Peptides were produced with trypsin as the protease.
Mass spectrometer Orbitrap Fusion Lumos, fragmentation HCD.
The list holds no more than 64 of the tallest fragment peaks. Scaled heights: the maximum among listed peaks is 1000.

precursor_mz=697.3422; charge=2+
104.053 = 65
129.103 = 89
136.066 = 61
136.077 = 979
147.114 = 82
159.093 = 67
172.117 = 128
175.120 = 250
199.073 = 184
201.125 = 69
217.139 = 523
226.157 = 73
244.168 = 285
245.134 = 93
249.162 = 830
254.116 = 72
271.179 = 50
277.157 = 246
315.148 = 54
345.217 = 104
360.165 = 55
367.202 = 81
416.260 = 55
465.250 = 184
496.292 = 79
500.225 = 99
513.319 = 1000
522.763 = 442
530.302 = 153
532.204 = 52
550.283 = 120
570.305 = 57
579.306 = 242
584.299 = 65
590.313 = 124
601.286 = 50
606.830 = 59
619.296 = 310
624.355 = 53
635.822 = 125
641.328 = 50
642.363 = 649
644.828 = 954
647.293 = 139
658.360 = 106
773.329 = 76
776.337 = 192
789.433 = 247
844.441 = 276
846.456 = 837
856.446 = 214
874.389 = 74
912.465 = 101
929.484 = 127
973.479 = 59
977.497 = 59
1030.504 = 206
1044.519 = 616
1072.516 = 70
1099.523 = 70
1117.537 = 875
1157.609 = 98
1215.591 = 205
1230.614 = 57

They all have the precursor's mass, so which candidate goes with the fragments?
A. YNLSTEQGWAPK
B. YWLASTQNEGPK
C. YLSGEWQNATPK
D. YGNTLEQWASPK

C (YLSGEWQNATPK). Ion types: b and y; matched: 3 for A, 5 for B, 11 for C and 3 for D.

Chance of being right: 90%
Assignments: 136.077 -> immonium Y; 1117.537 -> y10; 249.162 -> a2; 244.168 -> y2; 844.441 -> y7; 277.157 -> b2; 1030.504 -> y9; 530.302 -> y5; 658.360 -> y6; 345.217 -> y3; 129.103 -> y1-H2O; 147.114 -> y1; 226.157 -> y2-H2O; 1099.523 -> y10-H2O; 159.093 -> immonium W; 973.479 -> y8; 1230.614 -> y11; 416.260 -> y4; 641.328 -> y6-NH3